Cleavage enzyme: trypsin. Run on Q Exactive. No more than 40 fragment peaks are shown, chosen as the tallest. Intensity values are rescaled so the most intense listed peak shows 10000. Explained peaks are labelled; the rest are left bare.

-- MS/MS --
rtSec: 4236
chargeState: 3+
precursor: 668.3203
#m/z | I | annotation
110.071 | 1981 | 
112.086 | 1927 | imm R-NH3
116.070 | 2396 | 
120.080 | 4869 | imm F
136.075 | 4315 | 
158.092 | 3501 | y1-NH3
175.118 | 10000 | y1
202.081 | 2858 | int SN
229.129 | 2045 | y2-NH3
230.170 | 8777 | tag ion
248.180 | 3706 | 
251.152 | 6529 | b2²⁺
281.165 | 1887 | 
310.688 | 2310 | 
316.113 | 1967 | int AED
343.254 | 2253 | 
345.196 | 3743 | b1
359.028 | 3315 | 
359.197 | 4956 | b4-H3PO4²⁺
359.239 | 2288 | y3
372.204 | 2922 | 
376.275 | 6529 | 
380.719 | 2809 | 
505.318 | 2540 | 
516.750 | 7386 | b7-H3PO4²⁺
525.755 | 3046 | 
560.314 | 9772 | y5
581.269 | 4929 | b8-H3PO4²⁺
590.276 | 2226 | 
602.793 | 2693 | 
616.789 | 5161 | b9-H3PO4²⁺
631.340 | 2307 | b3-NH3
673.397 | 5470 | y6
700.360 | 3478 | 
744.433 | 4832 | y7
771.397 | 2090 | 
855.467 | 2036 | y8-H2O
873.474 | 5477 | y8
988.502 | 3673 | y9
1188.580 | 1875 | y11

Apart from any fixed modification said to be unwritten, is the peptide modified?
Modified: yes (a TMT 6/10/11-plex tag on the N-terminus and phosphorylation on S4).

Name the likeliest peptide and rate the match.
[+229.1629]-DRFS[+79.9663]AEDEALSNIAR
Chance of being right: 99%